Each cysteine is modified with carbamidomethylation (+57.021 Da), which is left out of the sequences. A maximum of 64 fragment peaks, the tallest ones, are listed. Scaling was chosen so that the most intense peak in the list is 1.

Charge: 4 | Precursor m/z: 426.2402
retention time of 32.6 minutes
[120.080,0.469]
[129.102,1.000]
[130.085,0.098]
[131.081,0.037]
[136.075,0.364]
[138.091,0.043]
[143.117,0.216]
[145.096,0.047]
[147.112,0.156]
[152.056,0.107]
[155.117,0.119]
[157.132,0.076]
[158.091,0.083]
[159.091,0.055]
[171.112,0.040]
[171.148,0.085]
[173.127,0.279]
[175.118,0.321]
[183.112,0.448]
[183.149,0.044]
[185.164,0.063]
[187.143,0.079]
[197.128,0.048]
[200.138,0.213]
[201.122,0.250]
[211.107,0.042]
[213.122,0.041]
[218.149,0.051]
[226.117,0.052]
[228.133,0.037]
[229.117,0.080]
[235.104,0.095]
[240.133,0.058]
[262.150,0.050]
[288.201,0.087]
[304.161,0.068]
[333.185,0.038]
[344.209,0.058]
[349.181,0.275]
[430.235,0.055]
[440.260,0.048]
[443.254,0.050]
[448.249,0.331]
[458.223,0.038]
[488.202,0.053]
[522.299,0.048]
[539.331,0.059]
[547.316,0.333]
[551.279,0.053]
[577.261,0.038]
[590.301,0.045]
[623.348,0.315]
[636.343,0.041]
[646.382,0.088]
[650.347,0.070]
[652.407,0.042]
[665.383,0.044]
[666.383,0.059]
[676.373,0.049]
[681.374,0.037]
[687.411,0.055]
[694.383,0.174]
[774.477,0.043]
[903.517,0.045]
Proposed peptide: EVLDDKVEKVVVSSR
Reliability: secure
Close rivals: none
Elemental formula: C73H128N20O26; Cleavages seen: 9 of 14; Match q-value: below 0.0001; From protein: Heat shock protein 90 (Q5DK78); Taxon: Phaeodactylum tricornutum; Order not shown by the fragments: E1-V2, L3-V7
Peak assignments:
y1-NH3	158.091
y1	175.118
a2	201.122
b2-H2O	211.107
b2	229.117
y2	262.150
y3	349.181
y4-H2O	430.235
y8-H2O++	443.254
y4	448.249
int(DDKV)	458.223
y5	547.316
y6	646.382
y7	774.477
y8	903.517

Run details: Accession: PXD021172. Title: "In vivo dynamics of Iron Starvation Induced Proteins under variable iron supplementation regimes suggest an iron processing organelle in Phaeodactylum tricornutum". Material from Phaeodactylum tricornutum was analysed. Recorded for this sample: material: cells. Enzymatic digestion was performed using trypsin. What were the spectra measured on? Q Exactive Plus.